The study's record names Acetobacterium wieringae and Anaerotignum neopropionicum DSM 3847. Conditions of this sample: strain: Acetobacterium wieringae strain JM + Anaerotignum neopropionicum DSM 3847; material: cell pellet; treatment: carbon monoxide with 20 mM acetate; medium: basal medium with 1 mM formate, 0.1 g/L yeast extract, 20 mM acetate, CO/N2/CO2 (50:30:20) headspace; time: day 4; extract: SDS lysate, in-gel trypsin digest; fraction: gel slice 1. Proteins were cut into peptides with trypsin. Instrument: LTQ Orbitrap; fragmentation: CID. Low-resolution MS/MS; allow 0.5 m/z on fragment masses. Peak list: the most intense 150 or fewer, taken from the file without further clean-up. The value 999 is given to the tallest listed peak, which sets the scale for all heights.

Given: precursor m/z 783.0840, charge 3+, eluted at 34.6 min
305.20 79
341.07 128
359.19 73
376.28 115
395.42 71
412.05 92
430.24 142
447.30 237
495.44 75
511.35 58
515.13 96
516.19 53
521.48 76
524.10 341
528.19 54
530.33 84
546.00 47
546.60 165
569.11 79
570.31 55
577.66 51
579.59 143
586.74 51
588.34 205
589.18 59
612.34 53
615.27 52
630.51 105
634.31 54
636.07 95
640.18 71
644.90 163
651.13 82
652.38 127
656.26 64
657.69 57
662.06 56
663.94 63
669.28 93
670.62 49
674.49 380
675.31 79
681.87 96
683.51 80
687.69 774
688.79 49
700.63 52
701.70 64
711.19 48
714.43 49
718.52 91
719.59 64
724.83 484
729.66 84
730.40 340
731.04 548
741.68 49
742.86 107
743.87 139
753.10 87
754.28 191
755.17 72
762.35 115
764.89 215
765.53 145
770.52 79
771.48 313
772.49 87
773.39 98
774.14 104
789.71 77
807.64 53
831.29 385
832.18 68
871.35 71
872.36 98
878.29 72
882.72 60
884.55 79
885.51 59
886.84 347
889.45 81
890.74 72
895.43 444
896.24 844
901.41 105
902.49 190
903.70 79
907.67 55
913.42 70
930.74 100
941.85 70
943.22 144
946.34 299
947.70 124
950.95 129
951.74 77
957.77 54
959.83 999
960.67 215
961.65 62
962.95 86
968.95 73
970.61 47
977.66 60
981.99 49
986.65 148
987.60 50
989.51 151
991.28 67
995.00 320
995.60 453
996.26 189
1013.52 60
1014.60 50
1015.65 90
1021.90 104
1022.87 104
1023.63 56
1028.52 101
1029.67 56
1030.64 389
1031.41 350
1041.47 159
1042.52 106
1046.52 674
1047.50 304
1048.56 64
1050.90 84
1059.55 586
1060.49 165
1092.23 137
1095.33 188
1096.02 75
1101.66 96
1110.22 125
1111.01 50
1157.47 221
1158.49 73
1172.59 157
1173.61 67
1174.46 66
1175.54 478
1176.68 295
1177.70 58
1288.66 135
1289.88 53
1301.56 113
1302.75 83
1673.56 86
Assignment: SAEAAKETTGLIEGSIDKVAAGTK (0.99)
Mods: none
Formula: C99H171N27O38
Calculated mass: 2346.2278 Da
Precursor error: +1.0 ppm
Bond coverage: 20 of 23
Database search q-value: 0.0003
Measured neutral mass: 2346.230 Da
Order not fixed by the main ion series: I16-D17, T23-K24
Peak annotations:
ion	m/z
y19++	959.83
y21+++	687.69
y11	1046.52
b11	1059.55
y12	1175.54
y18++	895.43
y21++	1030.64
y17++	831.29
y7	674.49
y11++	524.10
y15++ or y22+++	730.40
y20++	995.00
y11 13C	1047.50
b10	946.34
y12 13C	1176.68
y5	447.30
y12++	588.34
y23+++	754.28
y9	902.49
y22++	1095.33
b11 13C	1060.49
y13++	644.90
b11-H2O or b22-H2O++	1041.47
b12	1172.59
y10	989.51
b5	430.24
b23-H2O++	1092.23
y13	1288.66
b4-H2O	341.07
y4	376.28
b13	1301.56
b18++	901.41
y11-H2O	1028.52
b9-NH3	872.36
b7-H2O	669.28
b22++	1050.90
b11++ or a6	530.33
b13 13C	1302.75
b9	889.45
y9-H2O	884.55
y7 13C	675.31
y3	305.20
b12 13C	1173.61
y14++	701.70